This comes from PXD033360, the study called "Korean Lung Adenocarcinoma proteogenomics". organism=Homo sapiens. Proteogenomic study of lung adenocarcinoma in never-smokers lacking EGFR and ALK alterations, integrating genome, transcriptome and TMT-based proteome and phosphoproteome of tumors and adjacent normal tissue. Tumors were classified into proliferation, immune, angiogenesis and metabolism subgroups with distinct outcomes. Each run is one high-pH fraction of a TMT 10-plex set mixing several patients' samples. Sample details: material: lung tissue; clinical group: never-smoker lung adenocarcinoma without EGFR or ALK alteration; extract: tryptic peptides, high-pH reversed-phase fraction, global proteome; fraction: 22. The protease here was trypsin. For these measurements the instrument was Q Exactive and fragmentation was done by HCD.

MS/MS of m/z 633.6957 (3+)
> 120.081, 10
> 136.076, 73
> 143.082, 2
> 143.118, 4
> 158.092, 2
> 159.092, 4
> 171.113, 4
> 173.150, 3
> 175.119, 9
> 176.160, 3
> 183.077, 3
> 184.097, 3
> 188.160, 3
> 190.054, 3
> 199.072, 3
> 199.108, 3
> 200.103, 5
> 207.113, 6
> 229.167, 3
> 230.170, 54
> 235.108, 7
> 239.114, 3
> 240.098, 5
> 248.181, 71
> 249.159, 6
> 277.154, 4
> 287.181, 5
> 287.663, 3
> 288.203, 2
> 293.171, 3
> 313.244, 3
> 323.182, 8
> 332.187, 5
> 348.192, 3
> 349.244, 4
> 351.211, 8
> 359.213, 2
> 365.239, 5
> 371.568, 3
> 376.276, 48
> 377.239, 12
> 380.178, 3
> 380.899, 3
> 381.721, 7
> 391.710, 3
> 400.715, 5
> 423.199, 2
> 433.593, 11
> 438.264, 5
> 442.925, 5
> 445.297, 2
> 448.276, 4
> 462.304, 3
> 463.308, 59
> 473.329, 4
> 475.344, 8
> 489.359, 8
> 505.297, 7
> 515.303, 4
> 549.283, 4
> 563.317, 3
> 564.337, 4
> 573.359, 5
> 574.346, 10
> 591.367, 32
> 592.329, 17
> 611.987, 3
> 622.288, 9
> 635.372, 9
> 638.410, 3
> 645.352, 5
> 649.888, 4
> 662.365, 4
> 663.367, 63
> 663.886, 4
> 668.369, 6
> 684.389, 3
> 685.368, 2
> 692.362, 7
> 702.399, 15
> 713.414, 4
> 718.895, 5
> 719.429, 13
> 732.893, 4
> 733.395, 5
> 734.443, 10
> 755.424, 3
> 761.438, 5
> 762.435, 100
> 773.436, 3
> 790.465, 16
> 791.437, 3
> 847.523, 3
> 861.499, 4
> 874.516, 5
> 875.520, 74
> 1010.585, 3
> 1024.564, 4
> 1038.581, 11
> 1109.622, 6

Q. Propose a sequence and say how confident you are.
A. (+229.16)-FQSAVLYAAQQSK(+229.16)
Estimated probability: 99%

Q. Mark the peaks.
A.
- y1, 376.276
- y2, 463.308
- y3, 591.367
- y4, 719.429
- y5, 790.465
- y6, 861.499
- y7, 1024.564
- b1, 377.239
- b2, 505.297
- b3, 592.329
- b4, 663.367
- b5, 762.435
- b6, 875.520
- b7, 1038.581
- b8, 1109.622
- y2-H2O, 445.297
- y3-H2O, 573.359
- y3-NH3, 574.346
- y3-H2O++, 287.181
- y4-NH3, 702.399
- y4-H2O++, 351.211
- y5-NH3, 773.436
- b4-H2O, 645.352
- a1, 349.244
- a3, 564.337
- a4, 635.372
- a5, 734.443
- a6, 847.523
- a7, 1010.585
- int. AA, 143.082
- int. AV-CO, 143.118
- int. AV, 171.113
- int. AQ, 200.103
- int. YA-CO, 207.113
- int. YA, 235.108
- int. LY-CO, 249.159
- int. LY, 277.154
- int. LYA, 348.192
- immonium F, 120.081
- immonium Y, 136.076
- whole tag, 230.170

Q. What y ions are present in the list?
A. y1, y2, y3, y4, y5, y6 and y7.

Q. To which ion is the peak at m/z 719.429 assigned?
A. The m/z 719.429 peak is y4, meaning the last 4 residues (QQSK), charge 1+.

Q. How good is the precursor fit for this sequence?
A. Calculated m/z: 633.6962; error: -0.8 ppm.

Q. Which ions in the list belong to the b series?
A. b1, b2, b3, b4, b5, b6, b7 and b8.